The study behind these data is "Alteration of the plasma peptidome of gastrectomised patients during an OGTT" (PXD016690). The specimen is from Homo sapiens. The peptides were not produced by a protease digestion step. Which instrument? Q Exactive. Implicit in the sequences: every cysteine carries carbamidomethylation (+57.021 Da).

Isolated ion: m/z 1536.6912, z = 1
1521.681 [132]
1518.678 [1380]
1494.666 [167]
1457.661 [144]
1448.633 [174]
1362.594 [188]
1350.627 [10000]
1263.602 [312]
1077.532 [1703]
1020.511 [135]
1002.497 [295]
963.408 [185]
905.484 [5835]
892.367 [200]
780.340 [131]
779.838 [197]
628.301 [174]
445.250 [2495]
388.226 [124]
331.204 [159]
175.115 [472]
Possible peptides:
- ADSGEGDFLAEGGGVR (prob. 0.99)
Calculated mass: 1535.6852 Da
Bond coverage: 11 of 15
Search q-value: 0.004
Protein: Fibrinogen alpha chain (FGA, P02671)
Residues whose order the peaks leave open: A1-D2, G4-E5, F8-L9, G14-V15
Ion assignments: 1350.627 -> y(14); 905.484 -> y(9); 445.250 -> y(5); 1077.532 -> y(11); 1518.678 -> p-H2O; 1263.602 -> y(13); 1002.497 -> y(10)-H2O; 892.367 -> b(9); 1362.594 -> b(15); 963.408 -> b(10); 1448.633 -> y(15)-NH3; 331.204 -> y(3); 1020.511 -> y(10); 388.226 -> y(4)